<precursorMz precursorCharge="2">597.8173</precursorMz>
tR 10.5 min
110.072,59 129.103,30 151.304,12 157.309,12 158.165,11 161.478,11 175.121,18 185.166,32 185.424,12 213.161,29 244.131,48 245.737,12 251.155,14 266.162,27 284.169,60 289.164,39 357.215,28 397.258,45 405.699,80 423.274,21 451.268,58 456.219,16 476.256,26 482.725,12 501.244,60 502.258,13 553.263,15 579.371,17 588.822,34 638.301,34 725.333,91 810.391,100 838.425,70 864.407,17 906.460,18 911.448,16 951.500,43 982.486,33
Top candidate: SGVLLSHPDNR, very high
Modified residues: none
Elemental formula: C50H83N17O17
Monoisotopic mass: 1193.6153 Da
Error: +4.0 ppm
Share of listed intensity explained: 55%
Cleavages seen: 7 of 10
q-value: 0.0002
Protein match: Phosphatase (C3Y92_16140, A0A4P6HPI8)
Measured neutral mass: 1193.620 Da
Marked peaks: 725.333 (y6) | 838.425 (y7) | 501.244 (y4) | 110.072 (H immonium) | 451.268 (internal-LLSH) | 244.131 (b3) | 951.500 (y8) | 289.164 (y2) | 638.301 (y5) | 588.822 (precursor-H2O(2+)) | 185.166 (internal-VL-CO) | 213.161 (internal-VL) | 357.215 (b4) | 476.256 (y8(2+)) | 906.460 (b9) | 175.121 (y1) | 502.258 (b10-NH3(2+))

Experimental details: Experimental condition: material: cells; genotype: wild type; treatment: electron donor: ethanol; dose: 20 mM; medium: sulfate basal medium with cobalt and vitamin B12; time: mid-exponential phase. Cleaved with trypsin. Mass spectrometer: Orbitrap Exploris 480. Fragmentation method: HCD.